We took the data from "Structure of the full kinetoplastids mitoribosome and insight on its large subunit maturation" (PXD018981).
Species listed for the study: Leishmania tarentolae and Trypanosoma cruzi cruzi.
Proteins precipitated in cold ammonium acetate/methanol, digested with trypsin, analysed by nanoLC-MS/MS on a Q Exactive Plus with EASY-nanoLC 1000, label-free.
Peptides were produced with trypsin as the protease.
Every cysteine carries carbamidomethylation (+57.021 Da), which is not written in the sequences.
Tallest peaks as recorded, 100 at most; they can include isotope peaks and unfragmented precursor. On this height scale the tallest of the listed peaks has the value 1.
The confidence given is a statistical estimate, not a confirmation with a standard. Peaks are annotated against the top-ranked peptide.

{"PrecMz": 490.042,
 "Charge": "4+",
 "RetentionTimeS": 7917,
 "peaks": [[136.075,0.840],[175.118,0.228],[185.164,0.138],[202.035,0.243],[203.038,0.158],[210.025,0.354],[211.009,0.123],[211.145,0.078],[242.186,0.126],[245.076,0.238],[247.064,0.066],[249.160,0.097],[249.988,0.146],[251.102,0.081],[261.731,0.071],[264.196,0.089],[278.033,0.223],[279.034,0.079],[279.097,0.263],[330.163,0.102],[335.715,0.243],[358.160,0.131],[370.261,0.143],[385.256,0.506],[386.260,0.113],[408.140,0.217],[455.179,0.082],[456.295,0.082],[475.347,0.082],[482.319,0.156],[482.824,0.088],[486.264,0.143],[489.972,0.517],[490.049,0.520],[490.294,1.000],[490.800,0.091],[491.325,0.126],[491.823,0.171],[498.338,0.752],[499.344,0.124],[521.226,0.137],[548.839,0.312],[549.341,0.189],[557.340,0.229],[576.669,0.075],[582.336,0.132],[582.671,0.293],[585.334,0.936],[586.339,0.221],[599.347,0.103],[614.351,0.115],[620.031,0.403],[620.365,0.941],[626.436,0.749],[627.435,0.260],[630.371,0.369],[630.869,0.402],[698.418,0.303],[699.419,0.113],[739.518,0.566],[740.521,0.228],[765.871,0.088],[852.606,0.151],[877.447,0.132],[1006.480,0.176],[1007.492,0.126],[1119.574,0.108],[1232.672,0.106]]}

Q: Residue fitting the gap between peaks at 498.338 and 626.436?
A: Gap of 128.098 observed, consistent with residue mass 128.095 for lysine (K).

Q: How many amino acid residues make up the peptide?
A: It has 16 residues.

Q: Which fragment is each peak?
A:
y1 +R 175.12
y3 +PL 385.26
y4 +L 498.34
y5 +K 626.44
y6 +L 739.52
y6++ 370.26
y7 +L 852.61
y9++ +DE 548.84
y10++ +Y 630.37
y14+++ 582.34
y15+++ +L 620.03
b4 456.30
b5 +E 585.33
b6 +I 698.42
y8-H2O++ 482.32
a2 185.16
a5 557.34
int. LP 211.15
int. LK 242.19
int. DE 245.08
int. YD-CO 251.10
int. YD 279.10
int. SEI 330.16
int. DEL 358.16
int. YDE 408.14
int. LRSE 486.26
int. EIYD 521.23
imm Y 136.08
y3 iso1 386.26
y8-H2O++ iso1 482.82
y4 iso1 499.34
y9++ iso1 549.34
b5 iso1 586.34
y5 iso1 627.44
y10++ iso1 630.87
b6 iso1 699.42
y6 iso1 740.52

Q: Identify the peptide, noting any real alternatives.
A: VLRSEIYDELLKLPLR
Conf.: 99%